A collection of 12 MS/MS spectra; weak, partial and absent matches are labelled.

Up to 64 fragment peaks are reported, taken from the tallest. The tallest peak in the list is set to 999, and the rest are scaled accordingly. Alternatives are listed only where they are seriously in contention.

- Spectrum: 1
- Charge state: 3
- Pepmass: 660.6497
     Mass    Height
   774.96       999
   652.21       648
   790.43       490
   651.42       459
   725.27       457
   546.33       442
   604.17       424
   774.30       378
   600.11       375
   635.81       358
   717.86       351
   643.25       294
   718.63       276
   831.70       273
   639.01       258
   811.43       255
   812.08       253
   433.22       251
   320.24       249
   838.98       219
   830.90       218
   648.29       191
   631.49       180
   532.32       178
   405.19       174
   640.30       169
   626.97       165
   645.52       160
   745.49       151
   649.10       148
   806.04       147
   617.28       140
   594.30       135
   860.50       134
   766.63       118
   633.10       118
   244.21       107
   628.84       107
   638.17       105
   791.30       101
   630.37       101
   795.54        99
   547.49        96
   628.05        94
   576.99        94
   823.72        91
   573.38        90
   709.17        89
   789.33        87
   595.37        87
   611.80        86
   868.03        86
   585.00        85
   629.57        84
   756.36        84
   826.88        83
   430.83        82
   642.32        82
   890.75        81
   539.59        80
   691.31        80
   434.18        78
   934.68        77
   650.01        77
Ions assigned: 244.21 is y2 +PK, 532.32 is y4 +C[Carbamidomethyl]K, 631.49 is y5 +V, 745.49 is y6 +N, 860.50 is y7 +D, 604.17 is y10++ +C[Carbamidomethyl]GE, 717.86 is y12++ +LD, 830.90 is y14++ +IL, 600.11 is y15+++ +H, 320.24 is b3 +[Ammonia-loss]-QAH, 433.22 is b4 +I, 546.33 is b5 +L, 934.68 is b8 +LDC[Carbamidomethyl], 725.27 is b13++, 756.36 is b7-H2O, 774.30 is y13++ or b7, 434.18 is b4 13C, 547.49 is b5 13C
ID: [Ammonia-loss]-QAHILLDC[Carbamidomethyl]GEDNVC[Carbamidomethyl]KPK, probability 99%
From protein: Integrin alpha-V (Itgav, P43406)
Order taken from the database: Q1-A2, L6-D7, G9-E10, C14-K15, P16-K17

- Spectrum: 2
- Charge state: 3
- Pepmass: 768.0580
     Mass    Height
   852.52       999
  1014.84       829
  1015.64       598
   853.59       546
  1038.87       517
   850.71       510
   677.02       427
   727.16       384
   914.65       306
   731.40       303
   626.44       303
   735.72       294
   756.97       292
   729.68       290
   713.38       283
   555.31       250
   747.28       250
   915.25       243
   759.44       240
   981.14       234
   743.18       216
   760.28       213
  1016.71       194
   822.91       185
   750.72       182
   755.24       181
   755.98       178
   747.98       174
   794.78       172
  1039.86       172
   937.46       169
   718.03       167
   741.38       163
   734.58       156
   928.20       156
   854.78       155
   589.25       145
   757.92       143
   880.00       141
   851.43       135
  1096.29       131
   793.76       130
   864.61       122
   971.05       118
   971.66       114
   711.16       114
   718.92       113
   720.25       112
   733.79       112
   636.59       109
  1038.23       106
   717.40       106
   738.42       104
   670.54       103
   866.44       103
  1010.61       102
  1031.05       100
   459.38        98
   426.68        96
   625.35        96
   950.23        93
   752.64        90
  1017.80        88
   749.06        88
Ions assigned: -
ID: no peptide assigned

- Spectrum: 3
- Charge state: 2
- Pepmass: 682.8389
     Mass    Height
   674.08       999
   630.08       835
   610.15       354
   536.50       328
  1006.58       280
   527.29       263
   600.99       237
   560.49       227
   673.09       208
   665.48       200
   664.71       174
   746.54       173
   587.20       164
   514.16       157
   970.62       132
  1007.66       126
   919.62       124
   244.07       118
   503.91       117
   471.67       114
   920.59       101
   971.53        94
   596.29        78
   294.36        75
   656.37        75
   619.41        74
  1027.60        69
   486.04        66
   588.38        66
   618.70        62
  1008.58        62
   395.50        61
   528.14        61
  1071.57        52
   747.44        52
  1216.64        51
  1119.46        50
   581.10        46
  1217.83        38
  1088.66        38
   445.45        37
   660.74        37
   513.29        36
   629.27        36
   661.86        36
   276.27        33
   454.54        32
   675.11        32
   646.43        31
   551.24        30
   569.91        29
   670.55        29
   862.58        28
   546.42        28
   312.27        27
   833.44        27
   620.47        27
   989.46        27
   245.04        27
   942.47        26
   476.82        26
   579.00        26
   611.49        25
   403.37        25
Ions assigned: -
ID: unidentified

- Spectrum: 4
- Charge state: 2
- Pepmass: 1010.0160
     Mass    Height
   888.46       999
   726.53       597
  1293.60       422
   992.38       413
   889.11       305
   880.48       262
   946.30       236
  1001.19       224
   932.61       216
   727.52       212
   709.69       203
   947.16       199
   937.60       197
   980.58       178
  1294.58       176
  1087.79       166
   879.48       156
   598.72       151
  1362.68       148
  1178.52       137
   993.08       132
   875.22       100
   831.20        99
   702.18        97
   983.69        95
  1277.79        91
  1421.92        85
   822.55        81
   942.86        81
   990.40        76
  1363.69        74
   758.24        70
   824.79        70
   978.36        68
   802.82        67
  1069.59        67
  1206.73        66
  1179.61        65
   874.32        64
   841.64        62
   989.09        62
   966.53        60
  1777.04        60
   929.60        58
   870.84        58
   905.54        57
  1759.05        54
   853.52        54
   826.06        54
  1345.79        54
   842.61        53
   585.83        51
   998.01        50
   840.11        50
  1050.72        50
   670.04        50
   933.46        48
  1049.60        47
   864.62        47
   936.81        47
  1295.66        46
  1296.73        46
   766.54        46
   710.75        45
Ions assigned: -
ID: not identified

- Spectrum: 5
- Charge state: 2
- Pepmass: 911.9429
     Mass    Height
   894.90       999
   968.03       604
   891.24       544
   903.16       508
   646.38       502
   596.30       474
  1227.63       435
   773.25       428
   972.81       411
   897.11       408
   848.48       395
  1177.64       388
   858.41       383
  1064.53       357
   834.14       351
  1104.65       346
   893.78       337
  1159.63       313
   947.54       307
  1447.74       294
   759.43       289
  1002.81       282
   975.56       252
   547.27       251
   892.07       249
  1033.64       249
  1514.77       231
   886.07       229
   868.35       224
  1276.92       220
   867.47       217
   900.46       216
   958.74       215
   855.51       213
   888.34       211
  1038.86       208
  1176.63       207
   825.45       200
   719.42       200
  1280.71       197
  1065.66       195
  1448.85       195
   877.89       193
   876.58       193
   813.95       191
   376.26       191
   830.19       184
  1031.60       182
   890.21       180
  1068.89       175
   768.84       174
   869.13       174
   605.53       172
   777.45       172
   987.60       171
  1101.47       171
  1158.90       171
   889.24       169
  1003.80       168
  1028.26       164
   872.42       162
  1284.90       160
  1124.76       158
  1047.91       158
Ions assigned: -
ID: no peptide assigned

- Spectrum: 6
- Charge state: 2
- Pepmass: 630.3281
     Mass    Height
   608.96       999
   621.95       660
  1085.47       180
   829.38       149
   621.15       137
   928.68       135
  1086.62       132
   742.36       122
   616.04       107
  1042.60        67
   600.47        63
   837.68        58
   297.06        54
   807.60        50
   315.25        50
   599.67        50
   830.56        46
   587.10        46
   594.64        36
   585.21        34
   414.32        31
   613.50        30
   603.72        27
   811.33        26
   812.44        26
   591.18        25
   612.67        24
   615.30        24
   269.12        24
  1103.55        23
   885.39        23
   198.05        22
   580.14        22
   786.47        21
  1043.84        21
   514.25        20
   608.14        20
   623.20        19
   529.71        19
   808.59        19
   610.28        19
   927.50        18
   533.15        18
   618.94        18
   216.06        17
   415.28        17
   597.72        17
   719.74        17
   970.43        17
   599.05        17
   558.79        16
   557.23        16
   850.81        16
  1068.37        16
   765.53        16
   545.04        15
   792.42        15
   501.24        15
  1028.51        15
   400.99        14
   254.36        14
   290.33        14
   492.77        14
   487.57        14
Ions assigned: -
ID: unknown

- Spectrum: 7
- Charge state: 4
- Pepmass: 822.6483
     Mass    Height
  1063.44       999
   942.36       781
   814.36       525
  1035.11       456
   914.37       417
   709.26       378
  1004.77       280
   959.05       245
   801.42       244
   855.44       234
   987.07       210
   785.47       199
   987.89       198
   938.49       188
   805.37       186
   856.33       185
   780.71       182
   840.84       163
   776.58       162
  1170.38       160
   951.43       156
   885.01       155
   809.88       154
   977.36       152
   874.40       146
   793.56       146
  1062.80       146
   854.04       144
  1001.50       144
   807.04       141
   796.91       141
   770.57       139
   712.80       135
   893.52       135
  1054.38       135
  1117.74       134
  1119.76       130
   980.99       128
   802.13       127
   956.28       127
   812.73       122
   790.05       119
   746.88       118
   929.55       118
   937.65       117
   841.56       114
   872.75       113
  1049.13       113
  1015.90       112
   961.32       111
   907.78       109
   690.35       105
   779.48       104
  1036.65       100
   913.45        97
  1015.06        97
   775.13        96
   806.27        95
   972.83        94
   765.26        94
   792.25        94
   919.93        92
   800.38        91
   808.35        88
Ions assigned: -
ID: no confident match

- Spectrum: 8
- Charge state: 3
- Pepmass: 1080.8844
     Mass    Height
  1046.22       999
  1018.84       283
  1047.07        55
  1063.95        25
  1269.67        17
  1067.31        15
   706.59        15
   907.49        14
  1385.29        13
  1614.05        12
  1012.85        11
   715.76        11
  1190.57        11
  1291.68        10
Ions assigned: -
ID: unknown

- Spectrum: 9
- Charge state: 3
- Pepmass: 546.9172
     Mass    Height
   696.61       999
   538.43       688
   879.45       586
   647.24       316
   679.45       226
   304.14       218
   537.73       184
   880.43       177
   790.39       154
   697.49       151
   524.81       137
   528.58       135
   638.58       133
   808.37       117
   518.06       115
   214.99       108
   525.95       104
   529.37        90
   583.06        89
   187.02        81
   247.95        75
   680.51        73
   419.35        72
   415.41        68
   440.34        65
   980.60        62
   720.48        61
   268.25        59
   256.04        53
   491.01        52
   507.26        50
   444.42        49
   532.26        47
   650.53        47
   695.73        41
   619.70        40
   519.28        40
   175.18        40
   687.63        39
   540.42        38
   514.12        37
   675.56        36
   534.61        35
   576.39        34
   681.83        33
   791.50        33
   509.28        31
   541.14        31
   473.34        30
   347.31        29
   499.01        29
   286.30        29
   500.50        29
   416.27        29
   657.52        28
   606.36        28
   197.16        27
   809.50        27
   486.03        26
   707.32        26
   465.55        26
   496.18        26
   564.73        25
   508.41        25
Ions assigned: -
ID: unassigned

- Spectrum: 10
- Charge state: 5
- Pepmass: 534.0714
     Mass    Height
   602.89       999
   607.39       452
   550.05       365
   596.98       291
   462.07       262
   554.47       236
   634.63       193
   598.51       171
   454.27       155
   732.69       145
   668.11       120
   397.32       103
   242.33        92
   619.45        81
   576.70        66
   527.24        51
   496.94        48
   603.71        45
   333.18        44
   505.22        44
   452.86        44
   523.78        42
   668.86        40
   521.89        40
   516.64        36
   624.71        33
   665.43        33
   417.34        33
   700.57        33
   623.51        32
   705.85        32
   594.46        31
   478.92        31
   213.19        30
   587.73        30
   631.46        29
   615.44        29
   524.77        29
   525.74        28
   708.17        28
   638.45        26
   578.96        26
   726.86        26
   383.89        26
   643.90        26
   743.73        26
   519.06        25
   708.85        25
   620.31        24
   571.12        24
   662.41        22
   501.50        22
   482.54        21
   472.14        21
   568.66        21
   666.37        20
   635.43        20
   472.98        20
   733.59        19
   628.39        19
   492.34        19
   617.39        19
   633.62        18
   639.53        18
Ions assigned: -
ID: no peptide assigned

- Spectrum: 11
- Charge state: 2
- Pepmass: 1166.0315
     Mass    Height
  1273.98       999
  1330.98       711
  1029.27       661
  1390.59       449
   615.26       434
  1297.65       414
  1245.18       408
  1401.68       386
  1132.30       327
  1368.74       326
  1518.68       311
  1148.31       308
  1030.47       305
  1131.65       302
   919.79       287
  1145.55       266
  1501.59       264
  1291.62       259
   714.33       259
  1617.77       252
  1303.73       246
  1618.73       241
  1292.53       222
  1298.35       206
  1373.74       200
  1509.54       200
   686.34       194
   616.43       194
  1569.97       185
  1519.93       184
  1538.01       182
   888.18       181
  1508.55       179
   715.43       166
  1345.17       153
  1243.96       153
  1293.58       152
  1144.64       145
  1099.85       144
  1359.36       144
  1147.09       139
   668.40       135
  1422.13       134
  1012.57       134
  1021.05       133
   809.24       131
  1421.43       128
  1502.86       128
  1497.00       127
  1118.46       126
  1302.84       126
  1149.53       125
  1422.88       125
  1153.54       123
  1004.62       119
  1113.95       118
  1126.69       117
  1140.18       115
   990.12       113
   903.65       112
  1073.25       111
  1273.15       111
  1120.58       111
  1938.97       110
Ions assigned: 668.40 is y5, 1291.62 is y10, 1390.59 is y11 +V, 1518.68 is y12 +Q, 1617.77 is y13 +V, 1029.27 is y17++, 615.26 is b5, 714.33 is b6 +V, 1938.97 is b16, 686.34 is a6, 1012.57 is a9, 616.43 is b5 13C, 1292.53 is y10 13C, 1618.73 is y13 13C
ID: [Ammonia-loss]-QYPWGVVQVENENHC[Carbamidomethyl]DFVK, probability 99%
Order taken from the database: Q1-Y2, P3-G5, E10-H14, C15-D16, F17-K19

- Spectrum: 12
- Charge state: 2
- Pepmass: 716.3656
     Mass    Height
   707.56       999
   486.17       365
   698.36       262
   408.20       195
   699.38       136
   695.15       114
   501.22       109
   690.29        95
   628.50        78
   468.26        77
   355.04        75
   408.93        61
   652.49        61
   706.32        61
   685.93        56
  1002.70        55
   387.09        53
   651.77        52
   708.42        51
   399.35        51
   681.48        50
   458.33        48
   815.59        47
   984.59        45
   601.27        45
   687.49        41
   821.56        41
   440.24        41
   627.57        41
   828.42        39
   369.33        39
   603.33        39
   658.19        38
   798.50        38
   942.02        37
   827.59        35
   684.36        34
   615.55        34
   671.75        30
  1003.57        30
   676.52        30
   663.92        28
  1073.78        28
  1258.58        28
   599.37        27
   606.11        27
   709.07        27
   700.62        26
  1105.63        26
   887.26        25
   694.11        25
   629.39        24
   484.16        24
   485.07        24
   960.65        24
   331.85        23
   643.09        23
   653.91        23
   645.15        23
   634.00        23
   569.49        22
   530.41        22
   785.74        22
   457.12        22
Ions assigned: -
ID: no confident match

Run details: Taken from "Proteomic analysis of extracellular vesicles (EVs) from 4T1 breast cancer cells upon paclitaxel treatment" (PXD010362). organism=Mus musculus. Instrument used: LTQ Orbitrap Elite. The fragment scans are low resolution (about ±0.5 m/z).